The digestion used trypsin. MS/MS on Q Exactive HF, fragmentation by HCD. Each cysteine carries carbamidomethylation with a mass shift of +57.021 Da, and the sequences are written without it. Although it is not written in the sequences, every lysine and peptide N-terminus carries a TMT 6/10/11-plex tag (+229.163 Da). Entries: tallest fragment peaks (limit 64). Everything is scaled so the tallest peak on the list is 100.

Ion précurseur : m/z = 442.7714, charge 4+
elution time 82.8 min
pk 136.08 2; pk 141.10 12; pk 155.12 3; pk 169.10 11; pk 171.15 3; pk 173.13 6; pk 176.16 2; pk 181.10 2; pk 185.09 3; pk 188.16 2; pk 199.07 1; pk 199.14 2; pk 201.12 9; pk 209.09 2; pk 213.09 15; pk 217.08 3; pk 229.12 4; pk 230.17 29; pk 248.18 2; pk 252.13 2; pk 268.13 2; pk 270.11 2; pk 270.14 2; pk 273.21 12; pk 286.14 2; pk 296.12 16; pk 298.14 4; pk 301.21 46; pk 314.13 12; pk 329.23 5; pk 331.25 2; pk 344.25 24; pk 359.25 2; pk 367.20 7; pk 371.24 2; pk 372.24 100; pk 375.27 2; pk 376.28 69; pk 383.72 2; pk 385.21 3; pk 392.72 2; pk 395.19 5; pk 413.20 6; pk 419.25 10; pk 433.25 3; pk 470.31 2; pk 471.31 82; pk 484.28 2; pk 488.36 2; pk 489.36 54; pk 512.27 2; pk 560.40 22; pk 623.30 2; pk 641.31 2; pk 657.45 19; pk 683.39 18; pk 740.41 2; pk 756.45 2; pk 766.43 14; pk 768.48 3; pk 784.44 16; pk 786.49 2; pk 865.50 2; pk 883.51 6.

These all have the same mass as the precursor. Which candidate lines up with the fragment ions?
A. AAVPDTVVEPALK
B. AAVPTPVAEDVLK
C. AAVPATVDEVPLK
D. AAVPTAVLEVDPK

AAVPDTVVEPALK, candidate A. Series b and y, matched ions: 12 for A, 5 for B, 5 for C and 4 for D.

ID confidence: confident, 99%
Assignments: 141.10 -> internal PA-CO, 169.10 -> internal PA, 171.15 -> internal VV-CO, 173.13 -> internal TV-CO, 185.09 -> internal PD-CO, 199.07 -> internal DT-H2O, 199.14 -> internal VV, 201.12 -> internal TV, 213.09 -> internal PD, 217.08 -> internal DT, 229.12 -> internal VE, 230.17 -> tag ion, 273.21 -> a1, 296.12 -> internal PDT-H2O, 298.14 -> internal EPA, 301.21 -> b1, 314.13 -> internal PDT, 329.23 -> y4 2+, 344.25 -> a2, 359.25 -> y1-NH3, 372.24 -> b2, 376.28 -> y1, 413.20 -> internal VPDT, 471.31 -> b3, 489.36 -> y2, 512.27 -> internal PDTVV, 560.40 -> y3, 641.31 -> internal PDTVVE, 657.45 -> y4, 683.39 -> b5, 756.45 -> a6, 766.43 -> b6-H2O, 768.48 -> y5-H2O, 784.44 -> b6, 786.49 -> y5, 865.50 -> b7-H2O, 883.51 -> b7